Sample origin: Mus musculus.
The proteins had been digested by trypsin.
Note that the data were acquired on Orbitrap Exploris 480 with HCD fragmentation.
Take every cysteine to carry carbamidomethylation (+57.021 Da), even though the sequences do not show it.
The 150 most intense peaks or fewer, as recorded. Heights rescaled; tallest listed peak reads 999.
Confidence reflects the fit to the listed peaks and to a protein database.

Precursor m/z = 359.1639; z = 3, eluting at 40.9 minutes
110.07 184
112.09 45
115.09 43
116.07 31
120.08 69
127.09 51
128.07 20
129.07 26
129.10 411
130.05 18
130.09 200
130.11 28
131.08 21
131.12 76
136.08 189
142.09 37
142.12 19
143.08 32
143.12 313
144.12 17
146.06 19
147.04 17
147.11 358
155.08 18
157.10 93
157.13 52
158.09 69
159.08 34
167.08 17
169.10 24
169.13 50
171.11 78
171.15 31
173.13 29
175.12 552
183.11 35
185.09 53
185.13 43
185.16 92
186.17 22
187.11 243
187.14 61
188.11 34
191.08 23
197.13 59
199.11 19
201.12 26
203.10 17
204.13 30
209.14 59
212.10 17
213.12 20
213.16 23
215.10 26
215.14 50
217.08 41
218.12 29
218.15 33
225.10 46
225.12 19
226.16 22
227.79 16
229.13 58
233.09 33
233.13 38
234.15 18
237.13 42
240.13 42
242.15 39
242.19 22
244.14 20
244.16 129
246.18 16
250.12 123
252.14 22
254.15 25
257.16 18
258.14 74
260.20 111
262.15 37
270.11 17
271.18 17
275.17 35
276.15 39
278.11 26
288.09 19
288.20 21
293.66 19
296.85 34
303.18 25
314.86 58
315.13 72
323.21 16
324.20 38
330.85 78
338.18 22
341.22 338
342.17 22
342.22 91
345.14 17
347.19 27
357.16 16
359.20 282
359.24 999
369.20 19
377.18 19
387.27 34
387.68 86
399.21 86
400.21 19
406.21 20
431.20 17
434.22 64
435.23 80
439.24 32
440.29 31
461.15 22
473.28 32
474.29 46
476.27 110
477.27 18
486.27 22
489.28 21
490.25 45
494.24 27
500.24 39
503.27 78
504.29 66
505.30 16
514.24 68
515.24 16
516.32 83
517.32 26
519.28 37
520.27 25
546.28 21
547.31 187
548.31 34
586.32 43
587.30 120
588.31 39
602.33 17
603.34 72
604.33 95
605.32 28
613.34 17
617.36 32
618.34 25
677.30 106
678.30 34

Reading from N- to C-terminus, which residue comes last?
Residue: arginine (R).

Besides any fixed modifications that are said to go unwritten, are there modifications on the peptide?
No, none to report.

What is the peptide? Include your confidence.
DVSPYDHSR
Posterior probability: 99%
Close rivals: none close

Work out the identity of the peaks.
imm(H) 110.07
imm(R-NH3) 112.09
imm(Y) 136.08
y1-NH3 158.09
y1 175.12
a2 187.11
a2 iso1 188.11
b2 215.10
y2 262.15
y6++ 387.68
y3 399.21
y3 iso1 400.21
y7++ 431.20
y4 514.24
y5 677.30
y5 iso1 678.30